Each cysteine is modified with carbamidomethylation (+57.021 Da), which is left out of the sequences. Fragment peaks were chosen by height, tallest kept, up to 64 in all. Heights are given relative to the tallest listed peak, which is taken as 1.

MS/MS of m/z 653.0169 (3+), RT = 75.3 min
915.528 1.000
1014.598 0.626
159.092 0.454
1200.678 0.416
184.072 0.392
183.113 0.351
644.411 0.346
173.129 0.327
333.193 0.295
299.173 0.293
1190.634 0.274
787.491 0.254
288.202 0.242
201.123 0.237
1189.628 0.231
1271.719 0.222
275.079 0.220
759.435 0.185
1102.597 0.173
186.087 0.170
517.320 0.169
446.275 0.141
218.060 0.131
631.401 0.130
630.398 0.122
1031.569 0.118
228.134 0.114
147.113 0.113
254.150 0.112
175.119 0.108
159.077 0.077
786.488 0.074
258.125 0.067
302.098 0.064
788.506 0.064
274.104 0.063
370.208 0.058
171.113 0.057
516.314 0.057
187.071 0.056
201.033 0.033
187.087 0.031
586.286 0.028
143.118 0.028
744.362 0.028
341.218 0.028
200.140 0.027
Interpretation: GCGLANLAWVGVDKVELR (very strong)
Mods: only the fixed ones | Chemical formula: C86H141N25O25S | Calculated mass: 1956.0251 Da | Error: +1.9 ppm | Intensity explained: 55% | Bonds covered: 11 of 17 | Order not fixed by the main ion series: G1-C2, L4-L7, G11-V12, V15-E16
Fragment annotation: [(143.118, "internal GL-CO"), (159.092, "immonium W"), (171.113, "internal GL"), (175.119, "y1"), (186.087, "internal AN"), (200.140, "internal NL-CO"), (218.060, "b2"), (228.134, "internal NL"), (258.125, "internal AW"), (275.079, "b3"), (288.202, "y2"), (299.173, "internal LAN"), (370.208, "internal ANLA"), (516.314, "y4"), (644.411, "y5"), (759.435, "y6"), (915.528, "y8"), (1014.598, "y9"), (1200.678, "y10"), (1271.719, "y11")]

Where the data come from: In terms of species, the sample is from Arabidopsis thaliana. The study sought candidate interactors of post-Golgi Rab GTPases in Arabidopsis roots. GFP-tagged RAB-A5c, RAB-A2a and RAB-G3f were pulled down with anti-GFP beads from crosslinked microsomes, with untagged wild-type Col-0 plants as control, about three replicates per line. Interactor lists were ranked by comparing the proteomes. Sample conditions: strain: Col-0; material: roots; treatment: naphthyl acetic acid; dose: 5 µM; time: 3 days after treatment (17 days growth); medium: 0.3x Murashige and Skoog, 1% sucrose, liquid; extract: anti-GFP co-immunoprecipitation of crosslinked microsomes. Proteolysis was carried out with trypsin. Spectrometer: Q Exactive.